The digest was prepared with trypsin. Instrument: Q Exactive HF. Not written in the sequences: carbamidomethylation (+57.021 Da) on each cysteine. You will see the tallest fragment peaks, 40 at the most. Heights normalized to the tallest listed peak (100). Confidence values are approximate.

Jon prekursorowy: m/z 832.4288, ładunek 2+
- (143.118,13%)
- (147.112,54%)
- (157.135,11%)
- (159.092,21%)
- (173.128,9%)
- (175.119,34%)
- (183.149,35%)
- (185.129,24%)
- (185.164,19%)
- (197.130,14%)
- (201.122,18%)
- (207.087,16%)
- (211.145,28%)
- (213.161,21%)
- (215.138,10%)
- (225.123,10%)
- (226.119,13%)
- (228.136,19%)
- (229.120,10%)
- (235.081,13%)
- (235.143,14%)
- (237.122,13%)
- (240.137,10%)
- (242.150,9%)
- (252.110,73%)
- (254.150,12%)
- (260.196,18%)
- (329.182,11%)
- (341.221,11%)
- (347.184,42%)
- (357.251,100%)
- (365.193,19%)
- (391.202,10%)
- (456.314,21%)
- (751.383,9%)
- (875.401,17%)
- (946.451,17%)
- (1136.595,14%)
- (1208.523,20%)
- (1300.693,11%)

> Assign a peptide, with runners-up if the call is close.
1. HNLYFEAAFDVPLK 99%

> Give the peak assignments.
y1 = 147.112; internal PL-CO = 183.149; internal VP = 197.130; internal PL = 211.145; b2-NH3 = 235.081; b2 = 252.110; y2 = 260.196; b3-H2O = 347.184; y3 = 357.251; b3 = 365.193; y4 = 456.314; b7 = 875.401; b8 = 946.451; y10 = 1136.595; b10 = 1208.523